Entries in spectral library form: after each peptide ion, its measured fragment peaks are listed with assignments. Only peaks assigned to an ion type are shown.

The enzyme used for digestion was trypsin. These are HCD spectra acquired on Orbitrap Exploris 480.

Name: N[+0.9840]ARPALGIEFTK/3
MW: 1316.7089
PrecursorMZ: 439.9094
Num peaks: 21
102.055 5 imm(E)
120.081 100 imm(F)
129.102 15 y1-H2O
130.086 8 y1-NH3
147.112 16 y1
230.150 8 y2-H2O
248.161 10 y2
256.134 5 b5^2
300.155 9 int GIE
325.195 5 int ARP
343.171 9 b3
395.230 11 y3
483.268 8 a5
506.259 9 y4-H2O
511.261 49 b5
524.270 27 y4
596.353 4 a6
601.846 6 y11^2
624.345 8 b6
637.352 7 y5
681.365 29 b7
ID confidence: 99%

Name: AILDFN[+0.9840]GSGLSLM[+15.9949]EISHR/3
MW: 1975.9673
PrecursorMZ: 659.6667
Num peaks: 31
102.055 7 imm(E)
120.081 40 imm(F)
157.133 100 a2
171.113 6 int GL
173.128 9 int LS-CO
175.120 16 y1
183.113 7 int LS-H2O
185.128 52 b2
199.180 14 int IL-CO
201.123 21 int LS
227.175 8 int IL
229.118 20 int LD
312.182 6 y2
399.209 19 y3
512.292 6 y4
623.311 6 y11^2
641.335 11 y5
651.827 20 y12^2
709.340 28 y13^2
724.375 7 y6-CH4SO
782.876 28 y14^2
788.371 12 y6
808.392 7 y15-CH4SO^2
840.388 19 y15^2
864.926 6 y16-CH4SO^2
896.930 23 y16^2
901.445 7 y7
924.487 10 y8-CH4SO
988.484 23 y8
1158.604 9 y10
1417.676 6 y13
ID confidence: 99%

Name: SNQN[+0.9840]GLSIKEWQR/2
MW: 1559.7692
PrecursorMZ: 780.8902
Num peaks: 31
101.071 59 imm(Q)
175.119 44 y1
185.055 8 b2-NH3
202.082 43 b2
244.093 8 int QN[+0.9840]
303.178 18 y2
313.113 15 b3-NH3
330.140 17 b3
445.165 16 b4
489.257 44 y3
558.811 74 y9^2
598.244 8 b6-NH3
616.326 50 y10^2
618.298 52 y4
671.349 27 y11-H2O^2
671.843 74 y11-NH3^2
680.353 38 y11^2
729.370 10 y5-NH3
737.376 19 y12^2
746.393 65 y5
771.887 37 prec-H2O^2
772.383 90 prec-NH3^2
859.478 32 y6
946.509 75 y7
1054.508 8 b10-H2O
1059.597 23 y8
1072.523 12 b10
1116.615 48 y9
1213.631 8 y10-H2O
1231.640 100 y10
1359.708 12 y11
ID confidence: 99%